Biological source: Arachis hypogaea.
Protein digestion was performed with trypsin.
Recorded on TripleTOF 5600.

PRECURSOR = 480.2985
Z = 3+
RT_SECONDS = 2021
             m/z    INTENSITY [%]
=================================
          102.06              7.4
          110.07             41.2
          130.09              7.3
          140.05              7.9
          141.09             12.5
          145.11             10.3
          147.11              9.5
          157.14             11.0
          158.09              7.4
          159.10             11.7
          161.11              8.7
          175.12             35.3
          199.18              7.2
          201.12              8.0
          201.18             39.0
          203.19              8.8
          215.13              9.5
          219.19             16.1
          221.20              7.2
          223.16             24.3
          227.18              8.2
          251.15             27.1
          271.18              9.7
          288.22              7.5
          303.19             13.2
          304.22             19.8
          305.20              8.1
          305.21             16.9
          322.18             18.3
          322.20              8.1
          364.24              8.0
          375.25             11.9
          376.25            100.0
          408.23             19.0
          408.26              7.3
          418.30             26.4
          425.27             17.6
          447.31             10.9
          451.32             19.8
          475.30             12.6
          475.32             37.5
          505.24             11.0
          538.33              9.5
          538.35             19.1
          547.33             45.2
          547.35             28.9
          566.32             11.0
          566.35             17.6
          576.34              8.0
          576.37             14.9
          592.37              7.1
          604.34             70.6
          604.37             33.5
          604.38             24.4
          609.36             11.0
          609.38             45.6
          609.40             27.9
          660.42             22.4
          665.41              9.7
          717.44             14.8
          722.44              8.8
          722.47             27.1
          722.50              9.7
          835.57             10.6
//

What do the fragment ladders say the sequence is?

Charge 3+ and m/z 480.2985 put the neutral mass of the precursor at 1437.874 Da.

For the y series, read from the C-terminus and start from water plus a proton (19.018):
y1 175.12: +156.10 = R
y3 425.27: +250.15 = a gap consistent with H + L/I
y4 538.35: +113.08 = L/I
y5 609.38: +71.03 = A
y6 722.47: +113.09 = L/I
y7 835.57: +113.10 = L/I
Intact peptide (MH+) less the final y ion: 603.31 = a stretch of undetermined residues

b ions read from the N-terminal end; the starting point is a proton (1.007):
b1 376.25: +375.24 = A with the terminal +304.21
b2 475.32: +99.07 = V
b3 604.37: +129.05 = E
b4 717.44: +113.07 = L/I

So far the sequence reads (itraq8)-AVELLAL(250.15 Da)R, with masses in place of the unread parts. L = Leu or Ile.

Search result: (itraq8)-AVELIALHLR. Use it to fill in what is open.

250.15 Da is HL, whose residues add up to 250.143.
Whole peptide: calculated 1437.897 Da, measured 1437.874.

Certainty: 99%
Peak annotations: {"102.06": "E immonium", "110.07": "H immonium", "158.09": "y1-17", "175.12": "y1", "271.18": "y2-17", "305.20": "y5^2+", "305.21": "tag ion", "376.25": "b1", "408.23": "y3-17", "425.27": "y3", "475.32": "b2", "538.35": "y4", "576.37": "a3", "592.37": "y5-17", "604.37": "b3", "609.38": "y5", "717.44": "b4", "722.47": "y6", "835.57": "y7"}